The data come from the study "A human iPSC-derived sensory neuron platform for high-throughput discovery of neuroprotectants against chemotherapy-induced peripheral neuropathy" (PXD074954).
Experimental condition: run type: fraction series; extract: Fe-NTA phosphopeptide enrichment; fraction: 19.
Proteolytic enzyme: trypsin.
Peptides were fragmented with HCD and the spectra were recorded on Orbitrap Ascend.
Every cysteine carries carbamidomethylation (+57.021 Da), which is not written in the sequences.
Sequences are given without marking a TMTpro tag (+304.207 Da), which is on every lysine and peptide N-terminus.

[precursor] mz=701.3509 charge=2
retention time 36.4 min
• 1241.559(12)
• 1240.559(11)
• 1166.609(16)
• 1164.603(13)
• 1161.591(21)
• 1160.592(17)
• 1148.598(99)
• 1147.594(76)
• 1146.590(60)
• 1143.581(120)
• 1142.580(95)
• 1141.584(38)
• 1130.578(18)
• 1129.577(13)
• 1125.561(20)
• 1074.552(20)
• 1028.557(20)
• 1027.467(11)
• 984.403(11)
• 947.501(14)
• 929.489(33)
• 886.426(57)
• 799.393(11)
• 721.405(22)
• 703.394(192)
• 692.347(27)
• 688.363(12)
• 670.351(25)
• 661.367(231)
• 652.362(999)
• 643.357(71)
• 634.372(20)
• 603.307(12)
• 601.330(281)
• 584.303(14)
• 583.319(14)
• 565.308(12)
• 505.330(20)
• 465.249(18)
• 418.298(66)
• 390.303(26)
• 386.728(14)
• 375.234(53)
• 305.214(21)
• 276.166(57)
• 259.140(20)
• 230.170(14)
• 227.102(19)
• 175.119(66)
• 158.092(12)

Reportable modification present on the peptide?
Modified: yes (phosphorylation on S4).

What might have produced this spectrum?
- ISES[+79.9663]PEVTR, 99%

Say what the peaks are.
158.092 → y1-NH3
175.119 → y1
227.102 → int PE
259.140 → y2-NH3
276.166 → y2
305.214 → intact tag
375.234 → y3
390.303 → a1
418.298 → b1
505.330 → b2
583.319 → y5-H2O
584.303 → y5-NH3
601.330 → y5
634.372 → b3
652.362 → prec-H3PO4(2+)
670.351 → y6-H3PO4
692.347 → prec-H2O(2+)
703.394 → b4-H3PO4
799.393 → y7-H3PO4
886.426 → y8-H3PO4
929.489 → b6-H3PO4
984.403 → y8
1027.467 → b6
1028.557 → b7-H3PO4

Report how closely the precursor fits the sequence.
We calculate m/z 701.3509, so the error is 0.0 ppm.

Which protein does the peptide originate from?
Pleckstrin homology domain-containing family A member 4 (PLEKHA4, Q9H4M7), residues 191 to 199.

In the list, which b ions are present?
b1, b2, b3 and b6.